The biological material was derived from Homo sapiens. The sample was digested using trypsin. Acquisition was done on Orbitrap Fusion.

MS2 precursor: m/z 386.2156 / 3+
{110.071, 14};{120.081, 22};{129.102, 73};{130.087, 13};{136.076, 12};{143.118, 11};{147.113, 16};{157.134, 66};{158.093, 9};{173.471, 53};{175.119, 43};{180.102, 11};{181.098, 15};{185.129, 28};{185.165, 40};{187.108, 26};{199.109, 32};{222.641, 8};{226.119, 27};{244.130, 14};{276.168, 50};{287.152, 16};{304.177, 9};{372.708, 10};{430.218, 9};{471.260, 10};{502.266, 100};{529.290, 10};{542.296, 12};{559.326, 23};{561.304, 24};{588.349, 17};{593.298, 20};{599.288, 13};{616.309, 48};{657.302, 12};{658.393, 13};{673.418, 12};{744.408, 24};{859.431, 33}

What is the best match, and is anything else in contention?
1) IALDKNPETR, 99%

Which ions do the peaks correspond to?
157.134 a(2) | 158.093 y(1)-NH3 | 175.119 y(1) | 185.129 b(2) | 244.130 internal-DK | 276.168 y(2) | 372.708 y(6)++ | 430.218 y(7)++ | 471.260 internal-LDKN | 502.266 y(4) | 599.288 y(5)-NH3 | 616.309 y(5) | 744.408 y(6) | 859.431 y(7)

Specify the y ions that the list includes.
y1, y2, y4, y5, y6 and y7.